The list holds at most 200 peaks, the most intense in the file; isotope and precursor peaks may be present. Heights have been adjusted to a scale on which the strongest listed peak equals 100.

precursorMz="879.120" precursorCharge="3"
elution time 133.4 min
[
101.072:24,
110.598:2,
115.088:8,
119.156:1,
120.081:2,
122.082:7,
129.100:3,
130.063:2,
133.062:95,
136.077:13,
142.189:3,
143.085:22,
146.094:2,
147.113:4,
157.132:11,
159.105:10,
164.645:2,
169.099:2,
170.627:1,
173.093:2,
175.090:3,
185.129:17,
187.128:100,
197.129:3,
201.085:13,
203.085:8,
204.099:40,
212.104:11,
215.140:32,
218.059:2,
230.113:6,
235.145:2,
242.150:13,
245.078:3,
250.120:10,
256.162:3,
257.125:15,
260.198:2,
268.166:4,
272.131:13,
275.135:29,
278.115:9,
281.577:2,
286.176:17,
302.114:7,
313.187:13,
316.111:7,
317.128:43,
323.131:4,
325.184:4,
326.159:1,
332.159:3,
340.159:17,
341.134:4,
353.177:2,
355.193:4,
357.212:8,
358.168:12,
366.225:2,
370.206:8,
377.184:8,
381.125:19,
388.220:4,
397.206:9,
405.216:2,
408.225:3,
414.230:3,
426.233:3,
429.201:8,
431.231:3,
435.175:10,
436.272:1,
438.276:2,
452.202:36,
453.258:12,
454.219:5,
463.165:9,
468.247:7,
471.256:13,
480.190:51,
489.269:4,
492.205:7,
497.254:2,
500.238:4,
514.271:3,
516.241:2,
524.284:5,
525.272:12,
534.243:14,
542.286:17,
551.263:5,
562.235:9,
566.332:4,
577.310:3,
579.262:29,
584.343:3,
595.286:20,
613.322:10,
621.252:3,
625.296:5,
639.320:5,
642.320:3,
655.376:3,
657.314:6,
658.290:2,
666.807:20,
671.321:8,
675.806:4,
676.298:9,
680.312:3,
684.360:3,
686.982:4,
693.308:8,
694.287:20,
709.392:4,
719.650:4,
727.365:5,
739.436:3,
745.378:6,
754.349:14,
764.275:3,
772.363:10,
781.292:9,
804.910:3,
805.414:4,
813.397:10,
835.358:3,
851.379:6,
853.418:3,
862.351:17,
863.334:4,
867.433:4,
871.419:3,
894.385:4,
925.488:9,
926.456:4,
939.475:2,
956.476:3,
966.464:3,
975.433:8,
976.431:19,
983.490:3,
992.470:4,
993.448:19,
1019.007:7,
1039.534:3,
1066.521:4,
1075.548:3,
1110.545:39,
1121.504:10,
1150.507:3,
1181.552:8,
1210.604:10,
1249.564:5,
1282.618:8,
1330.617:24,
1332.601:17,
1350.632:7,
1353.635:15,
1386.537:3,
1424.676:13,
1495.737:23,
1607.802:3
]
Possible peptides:
* TIAEALADELIAAANEDGQKSYTIK (confidence 90%)
Modified residues: none
Monoisotopic mass: 2634.3388 Da
Intensity explained: 13%
Backbone bonds with an ion: 14 of 24
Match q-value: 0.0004
Precursor neutral mass: 2634.338 Da
Stretches of unproven order: T1-I2, E4-A5, D8-L10, N15-E16, D17-Q19, K20-T23
Assigned peaks:
y1 +K: 147.11
y2 +I: 260.20
y6: 739.44
y9 +DGQ: 1039.53
y11 +NE: 1282.62
y12 +A: 1353.64
y13 +A: 1424.68
y14 +A: 1495.74
y15(2+) +I: 804.91
y18(2+) +DEL: 983.49
y19(2+) +A: 1019.01
y20(2+) +L: 1075.55
b2 +TI: 215.14
b3 +A: 286.18
y1-H2O: 129.10
b2-H2O: 197.13
b3-H2O: 268.17
b4-H2O: 397.21
b5-H2O: 468.25
Imm-Q: 101.07
Imm-Y: 136.08
y15(2+) 13C: 805.41

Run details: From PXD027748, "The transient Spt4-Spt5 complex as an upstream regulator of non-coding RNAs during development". The sample was sourced from Paramecium tetraurelia. Recorded for this sample: material: whole-cell extract; time: beginning of sexual cycle (meiosis); medium: WGP medium, then starved; extract: anti-FLAG immunoprecipitate. For digestion, trypsin was used. The instrument in this experiment was Q Exactive.